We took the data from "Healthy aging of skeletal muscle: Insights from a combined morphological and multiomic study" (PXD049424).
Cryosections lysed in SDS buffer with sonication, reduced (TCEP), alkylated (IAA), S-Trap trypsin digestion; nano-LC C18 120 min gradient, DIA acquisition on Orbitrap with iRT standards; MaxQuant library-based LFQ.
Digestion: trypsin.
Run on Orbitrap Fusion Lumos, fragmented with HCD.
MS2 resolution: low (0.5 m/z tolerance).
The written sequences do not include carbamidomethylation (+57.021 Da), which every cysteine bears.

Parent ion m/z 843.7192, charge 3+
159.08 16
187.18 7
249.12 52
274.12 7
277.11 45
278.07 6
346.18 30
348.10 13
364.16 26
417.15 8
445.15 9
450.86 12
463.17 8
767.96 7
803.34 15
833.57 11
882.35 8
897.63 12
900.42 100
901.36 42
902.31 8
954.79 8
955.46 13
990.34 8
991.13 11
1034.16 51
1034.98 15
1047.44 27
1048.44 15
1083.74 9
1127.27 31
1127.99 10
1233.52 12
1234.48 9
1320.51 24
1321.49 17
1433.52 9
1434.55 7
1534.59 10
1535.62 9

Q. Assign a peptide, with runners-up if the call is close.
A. FESVSADQMTLSWFPPKDDGGSK
Probability: 90%
Not ruled out: nothing close

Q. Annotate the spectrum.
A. 159.08 is immonium W | 249.12 is a2+ | 274.12 is y3-NH3+ | 277.11 is b2+ | 346.18 is b3-H2O+ | 348.10 is y4+ | 364.16 is b3+ | 445.15 is b4-H2O+ or y5-H2O+ | 450.86 is y9++ | 463.17 is y5+ or b4+ | 767.96 is y14++ | 803.34 is y8+ | 833.57 is y15++ | 882.35 is y9-H2O+ | 897.63 is y16++ | 900.42 is y9+ | 901.36 is y9+ M+1 | 954.79 is y17++ | 990.34 is y18++ | 1034.16 is y19++ or b18++ | 1047.44 is y10+ | 1048.44 is y10+ M+1 | 1083.74 is y20++ | 1127.27 is y21++ | 1233.52 is y11+ | 1234.48 is y11+ M+1 | 1320.51 is y12+ | 1321.49 is y12+ M+1 | 1433.52 is y13+ | 1434.55 is y13+ M+1 | 1534.59 is y14+ | 1535.62 is y14+ M+1

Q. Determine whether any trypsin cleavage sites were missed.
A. 1, after K17.

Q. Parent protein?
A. Titin (TTN, Q8WZ42), residues 17153 to 17175.

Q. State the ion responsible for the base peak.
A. m/z 900.42: y9+, the last 9 residues (PPKDDGGSK), charge 1+.

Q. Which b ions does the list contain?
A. b2 and b3.